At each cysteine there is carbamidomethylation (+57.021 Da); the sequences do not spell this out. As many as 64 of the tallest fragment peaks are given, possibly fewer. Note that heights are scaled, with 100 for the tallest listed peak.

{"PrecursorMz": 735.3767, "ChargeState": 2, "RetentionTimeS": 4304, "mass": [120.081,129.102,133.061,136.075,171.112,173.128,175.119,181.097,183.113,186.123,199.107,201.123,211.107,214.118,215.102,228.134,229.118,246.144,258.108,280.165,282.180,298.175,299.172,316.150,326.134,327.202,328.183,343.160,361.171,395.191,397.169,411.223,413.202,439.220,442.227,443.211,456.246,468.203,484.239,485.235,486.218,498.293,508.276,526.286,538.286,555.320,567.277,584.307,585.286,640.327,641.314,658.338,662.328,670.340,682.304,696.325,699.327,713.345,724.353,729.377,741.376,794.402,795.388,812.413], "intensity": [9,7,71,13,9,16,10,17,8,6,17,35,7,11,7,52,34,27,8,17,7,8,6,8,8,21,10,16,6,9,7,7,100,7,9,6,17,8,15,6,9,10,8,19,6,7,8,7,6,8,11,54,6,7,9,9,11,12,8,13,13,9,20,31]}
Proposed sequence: LNVEVDAAPTVDLN
Confidence: confident, 99%
Mods: none
Chemical formula: C63H104N16O24
Intensity explained: 78%
Measured neutral mass: 1468.739 Da
Specificity: one end was not made by the enzyme
What each peak is: y1 133.061, y2 246.144, y3 361.171, y6 658.338, y7 729.377, b2 228.134, b3 327.202, b4 456.246, b6 670.340, b7 741.376, b8 812.413, y2-NH3 229.118, y3-H2O 343.160, y4-H2O 442.227, y4-NH3 443.211, y6-H2O 640.327, y6-NH3 641.314, b2-NH3 211.107, b4-NH3 439.220, b5-NH3 538.286, b7-NH3 724.353, b8-H2O 794.402, b8-NH3 795.388, internal PT-CO 171.112, internal TV-CO 173.128, internal PT-H2O 181.097, internal TV-H2O 183.113, internal NV-CO 186.123, internal PT 199.107, internal TV 201.123, internal NV 214.118, internal VD 215.102, internal DAA 258.108, internal PTV-H2O 280.165, internal PTV 298.175, internal TVD 316.150, internal VEV 328.183, internal PTVD 413.202, internal PTVDL 526.286

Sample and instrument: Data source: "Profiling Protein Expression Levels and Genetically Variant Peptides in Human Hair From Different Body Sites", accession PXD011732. The biological source of the sample is Homo sapiens. enzyme=trypsin. The spectra come from Q Exactive, and fragmentation was by HCD.